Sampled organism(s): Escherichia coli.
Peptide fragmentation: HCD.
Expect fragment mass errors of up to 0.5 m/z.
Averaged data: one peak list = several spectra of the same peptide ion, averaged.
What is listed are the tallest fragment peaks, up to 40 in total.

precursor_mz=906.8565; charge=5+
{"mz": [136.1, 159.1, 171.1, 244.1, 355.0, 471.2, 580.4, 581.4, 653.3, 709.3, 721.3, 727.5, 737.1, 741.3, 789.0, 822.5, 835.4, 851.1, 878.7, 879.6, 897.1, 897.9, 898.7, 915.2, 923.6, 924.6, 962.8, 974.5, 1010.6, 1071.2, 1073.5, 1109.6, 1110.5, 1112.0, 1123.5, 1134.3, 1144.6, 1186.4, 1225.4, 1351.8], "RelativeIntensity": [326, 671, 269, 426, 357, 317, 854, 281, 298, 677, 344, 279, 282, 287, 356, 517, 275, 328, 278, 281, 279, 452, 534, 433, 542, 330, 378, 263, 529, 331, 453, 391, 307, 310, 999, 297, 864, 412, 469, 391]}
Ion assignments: 244.1 -> y2, 580.4 -> y6, 709.3 -> y7, 822.5 -> y8, 923.6 -> y9, 1109.6 -> y10, 741.3 -> y14 2+, 1351.8 -> y26 2+, 851.1 -> b16 2+, 915.2 -> b17 2+, 1186.4 -> b11 or b23 2+, 136.1 -> immonium Y, 159.1 -> immonium W, 581.4 -> y6 iso1, 924.6 -> y9 iso1, 1110.5 -> y10 iso1
Peptide call: QSNGLHGDYDVESGLQQLLDGSGLQVKPLGNNSWTLEPAPAPK (90%)
Monoisotopic mass: 4529.2463 Da
Bonds covered: 9 of 42
Protein: Fe(3+) dicitrate transport protein FecA (fecA, P13036)
Organism: Escherichia coli